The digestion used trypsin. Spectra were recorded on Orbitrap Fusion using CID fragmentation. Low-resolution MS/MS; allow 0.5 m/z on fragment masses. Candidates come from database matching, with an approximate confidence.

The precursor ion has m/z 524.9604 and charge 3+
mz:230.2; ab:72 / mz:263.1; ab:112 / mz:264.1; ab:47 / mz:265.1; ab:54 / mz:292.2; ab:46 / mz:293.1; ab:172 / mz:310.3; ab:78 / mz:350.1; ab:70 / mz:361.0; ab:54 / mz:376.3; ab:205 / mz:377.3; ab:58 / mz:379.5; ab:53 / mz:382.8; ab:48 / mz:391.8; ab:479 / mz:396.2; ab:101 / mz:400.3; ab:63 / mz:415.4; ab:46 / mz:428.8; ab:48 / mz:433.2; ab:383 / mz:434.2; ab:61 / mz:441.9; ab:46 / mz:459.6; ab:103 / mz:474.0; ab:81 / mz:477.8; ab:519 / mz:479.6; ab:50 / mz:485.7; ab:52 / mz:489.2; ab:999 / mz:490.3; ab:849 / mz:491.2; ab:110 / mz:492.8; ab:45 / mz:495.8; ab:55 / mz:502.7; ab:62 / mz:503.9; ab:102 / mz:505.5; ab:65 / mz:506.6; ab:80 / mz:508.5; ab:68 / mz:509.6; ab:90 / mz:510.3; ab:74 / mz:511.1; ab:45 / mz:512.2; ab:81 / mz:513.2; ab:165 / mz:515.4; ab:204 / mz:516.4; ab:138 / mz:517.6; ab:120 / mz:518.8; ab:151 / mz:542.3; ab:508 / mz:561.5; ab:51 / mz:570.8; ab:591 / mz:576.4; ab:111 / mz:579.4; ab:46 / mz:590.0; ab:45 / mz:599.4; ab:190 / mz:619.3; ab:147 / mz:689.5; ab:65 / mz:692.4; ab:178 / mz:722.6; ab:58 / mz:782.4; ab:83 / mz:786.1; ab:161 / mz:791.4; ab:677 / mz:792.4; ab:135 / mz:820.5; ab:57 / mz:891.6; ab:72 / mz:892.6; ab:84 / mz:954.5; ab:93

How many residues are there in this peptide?
Peptide length = 10 residues.

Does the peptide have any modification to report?
Yes. Modification(s): a TMT 6/10/11-plex tag on the N-terminus and a TMT 6/10/11-plex tag on K10.

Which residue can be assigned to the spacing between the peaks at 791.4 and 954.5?
The interval measures 163.1 and matches tyrosine (Y), residue mass 163.1.

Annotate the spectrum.
490.3 -> y3, 791.4 -> b5, 570.8 -> b8++, 477.8 -> b6++, 542.3 -> b7++, 391.8 -> y5++, 433.2 -> y2, 376.3 -> y1, 599.4 -> b9++, 692.4 -> b4, 619.3 -> y4, 792.4 -> b5 isotope, 491.2 -> y3 isotope, 396.2 -> b5++, 954.5 -> b6, 782.4 -> y5, 434.2 -> y2 isotope, 377.3 -> y1 isotope

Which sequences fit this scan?
1) (+229.16)-GEYLVYEGGK(+229.16) | 99%